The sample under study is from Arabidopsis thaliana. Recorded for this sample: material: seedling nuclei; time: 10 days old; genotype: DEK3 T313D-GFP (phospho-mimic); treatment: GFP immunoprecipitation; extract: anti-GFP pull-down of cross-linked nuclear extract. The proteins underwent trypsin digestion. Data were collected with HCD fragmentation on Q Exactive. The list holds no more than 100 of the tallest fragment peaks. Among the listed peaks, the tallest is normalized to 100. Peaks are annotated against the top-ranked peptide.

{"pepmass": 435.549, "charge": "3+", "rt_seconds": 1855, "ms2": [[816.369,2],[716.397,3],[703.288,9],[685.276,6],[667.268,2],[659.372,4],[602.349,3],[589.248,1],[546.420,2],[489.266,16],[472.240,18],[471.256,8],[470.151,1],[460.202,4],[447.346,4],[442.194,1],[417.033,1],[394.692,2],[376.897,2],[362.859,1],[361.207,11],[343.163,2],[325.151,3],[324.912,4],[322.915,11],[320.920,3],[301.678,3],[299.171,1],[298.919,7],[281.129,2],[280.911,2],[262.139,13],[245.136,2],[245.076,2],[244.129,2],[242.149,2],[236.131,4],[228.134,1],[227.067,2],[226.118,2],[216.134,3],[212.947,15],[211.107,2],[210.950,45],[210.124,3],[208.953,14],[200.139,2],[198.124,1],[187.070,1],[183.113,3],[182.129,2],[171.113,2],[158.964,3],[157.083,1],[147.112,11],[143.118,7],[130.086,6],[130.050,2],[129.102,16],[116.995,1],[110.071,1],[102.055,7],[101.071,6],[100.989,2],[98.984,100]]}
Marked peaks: imm Q = 101.07, imm E = 102.06, y1-H2O+ = 129.10, y1-NH3+ = 130.09, y1+ = 147.11, b2-H2O+ = 198.12, b2+ = 216.13, GGI internal = 228.13, y4-H2O++ = 236.13, y2-H2O+ = 244.13, y4++ = 245.14, y2+ = 262.14, GIQ internal = 299.17, y5++ = 301.68, QVD internal = 343.16, y3+ = 361.21, b4-H2O+ = 442.19, b4+ = 460.20, y4-H2O+ = 471.26, y4-NH3+ = 472.24, y4+ = 489.27, b5+ = 589.25, y5+ = 602.35, y6+ = 659.37, b7-H2O+ = 685.28, b7+ = 703.29, y7+ = 716.40, b8+ = 816.37
Best match: SKEDEGGIQVDK 99%
Modifications: none | Molecular formula: C53H89N15O23 | Calculated mass: 1303.6256 Da | Matched intensity: 39% | Bonds covered: 9 of 11 | Measured neutral mass: 1303.625 Da